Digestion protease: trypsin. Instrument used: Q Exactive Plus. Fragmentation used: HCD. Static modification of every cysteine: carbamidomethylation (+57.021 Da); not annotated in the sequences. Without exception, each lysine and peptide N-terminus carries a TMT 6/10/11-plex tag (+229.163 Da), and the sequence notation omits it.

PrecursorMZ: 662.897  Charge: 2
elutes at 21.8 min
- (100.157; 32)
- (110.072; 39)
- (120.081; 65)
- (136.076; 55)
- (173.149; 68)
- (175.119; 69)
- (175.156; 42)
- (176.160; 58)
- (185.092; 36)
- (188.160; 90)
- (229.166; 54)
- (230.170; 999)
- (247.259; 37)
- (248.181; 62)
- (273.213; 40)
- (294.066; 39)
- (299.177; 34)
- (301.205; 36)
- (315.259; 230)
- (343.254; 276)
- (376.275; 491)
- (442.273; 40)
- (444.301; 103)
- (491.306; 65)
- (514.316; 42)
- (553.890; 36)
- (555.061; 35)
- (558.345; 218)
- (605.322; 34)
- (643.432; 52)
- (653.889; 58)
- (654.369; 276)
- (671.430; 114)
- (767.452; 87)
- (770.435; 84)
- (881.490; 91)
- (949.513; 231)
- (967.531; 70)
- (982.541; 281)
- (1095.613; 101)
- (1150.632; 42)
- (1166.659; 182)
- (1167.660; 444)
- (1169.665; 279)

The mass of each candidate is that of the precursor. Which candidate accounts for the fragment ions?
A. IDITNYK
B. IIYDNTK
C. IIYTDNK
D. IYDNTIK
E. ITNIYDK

(E)
Matching the b and y ions to the spectrum gives 4 for A, 4 for B, 4 for C, 4 for D and 11 for E.

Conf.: 99%
Labelled peaks:
ion	m/z
y1	376.28
y2	491.31
y3	654.37
y4	767.45
y5	881.49
y6	982.54
b1	343.25
b2	444.30
b3	558.35
b4	671.43
b6	949.51
a1	315.26
a4	643.43
precursor-18^2+	653.89
Imm-Y	136.08
tag ion	230.17